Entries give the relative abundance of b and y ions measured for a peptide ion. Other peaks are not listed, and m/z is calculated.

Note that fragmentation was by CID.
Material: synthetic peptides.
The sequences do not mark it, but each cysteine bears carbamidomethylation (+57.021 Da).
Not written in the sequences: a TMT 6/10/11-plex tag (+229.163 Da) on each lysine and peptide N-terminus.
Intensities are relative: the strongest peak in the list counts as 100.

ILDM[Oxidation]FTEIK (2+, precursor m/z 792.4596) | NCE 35
343.254 ... 1.0 = b1+
376.276 ... 3.0 = y1+
489.360 ... 5.0 = y2+
571.365 ... 3.0 = b3+
621.336 ... 1.0 = y8++
718.401 ... 100.0 = b4+
1013.554 ... 1.0 = y6+

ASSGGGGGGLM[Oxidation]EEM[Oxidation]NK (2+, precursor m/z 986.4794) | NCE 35
376.276 ... 33.3 = y1+
388.239 ... 33.3 = b2+
475.271 ... 33.3 = b3+
490.319 ... 33.3 = y2+
637.354 ... 66.7 = y3+
646.336 ... 33.3 = b6+
703.357 ... 33.3 = b7+
760.379 ... 33.3 = b8+
766.397 ... 66.7 = y4+
895.439 ... 33.3 = y5+
930.484 ... 100.0 = b10+
1077.520 ... 33.3 = b11+
1206.562 ... 66.7 = b12+
1335.605 ... 66.7 = b13+
1671.752 ... 33.3 = y15+

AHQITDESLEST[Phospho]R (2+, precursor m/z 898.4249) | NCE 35
301.207 ... 37.0 = b1+
356.133 ... 9.0 = y2+
386.665 ... 22.0 = y6++
438.266 ... 53.0 = b2+
443.165 ... 11.0 = y3+
448.245 ... 6.0 = b6++
451.187 ... 3.0 = y7++
508.700 ... 14.0 = y8++
512.767 ... 2.0 = b7++
556.283 ... 13.0 = b8++
566.325 ... 81.0 = b3+
572.208 ... 5.0 = y4+
612.825 ... 28.0 = b9++
615.766 ... 20.0 = y10++
677.346 ... 29.0 = b10++
679.409 ... 80.0 = b4+
685.292 ... 19.0 = y5+
720.862 ... 25.0 = b11++
748.325 ... 43.0 = y12++
772.324 ... 83.0 = y6+
780.457 ... 47.0 = b5+
811.369 ... 67.0 = b12++
895.484 ... 1.0 = b6+
901.366 ... 9.0 = y7+
1016.393 ... 19.0 = y8+
1024.526 ... 91.0 = b7+
1111.558 ... 26.0 = b8+
1117.441 ... 33.0 = y9+
1224.642 ... 40.0 = b9+
1230.525 ... 27.0 = y10+
1353.685 ... 100.0 = b10+
1440.717 ... 14.0 = b11+
1495.642 ... 23.0 = y12+
1621.731 ... 23.0 = b12+